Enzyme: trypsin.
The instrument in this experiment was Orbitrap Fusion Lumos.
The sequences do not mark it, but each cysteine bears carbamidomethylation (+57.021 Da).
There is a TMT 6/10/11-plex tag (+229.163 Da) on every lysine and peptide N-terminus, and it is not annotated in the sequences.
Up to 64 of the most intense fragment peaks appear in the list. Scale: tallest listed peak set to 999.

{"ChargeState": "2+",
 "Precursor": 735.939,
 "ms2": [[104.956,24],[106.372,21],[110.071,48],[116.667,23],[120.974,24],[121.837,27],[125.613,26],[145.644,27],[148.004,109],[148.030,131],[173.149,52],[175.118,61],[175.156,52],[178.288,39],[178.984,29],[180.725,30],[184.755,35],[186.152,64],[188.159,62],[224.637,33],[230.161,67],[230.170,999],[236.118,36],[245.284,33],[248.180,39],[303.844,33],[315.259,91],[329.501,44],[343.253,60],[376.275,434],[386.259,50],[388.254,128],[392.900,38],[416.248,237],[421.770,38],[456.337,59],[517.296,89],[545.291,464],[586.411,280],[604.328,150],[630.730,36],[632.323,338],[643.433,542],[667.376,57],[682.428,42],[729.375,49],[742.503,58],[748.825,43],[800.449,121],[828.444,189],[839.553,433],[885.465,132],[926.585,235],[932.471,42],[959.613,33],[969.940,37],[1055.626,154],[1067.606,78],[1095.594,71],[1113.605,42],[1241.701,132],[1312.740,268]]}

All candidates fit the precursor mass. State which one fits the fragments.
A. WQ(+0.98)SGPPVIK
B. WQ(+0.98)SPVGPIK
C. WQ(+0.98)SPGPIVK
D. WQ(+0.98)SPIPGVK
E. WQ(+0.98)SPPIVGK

Selected: B, WQ(+0.98)SPVGPIK.

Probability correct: 99%
Ion assignments:
y1: 376.275
y3: 586.411
y4: 643.433
y5: 742.503
y6: 839.553
y7: 926.585
y8: 1055.626
b1: 416.248
b2: 545.291
b3: 632.323
b4: 729.375
b5: 828.444
b6: 885.465
b8: 1095.594
a1: 388.254
a2: 517.296
a3: 604.328
a5: 800.449
a8: 1067.606
tag ion: 230.170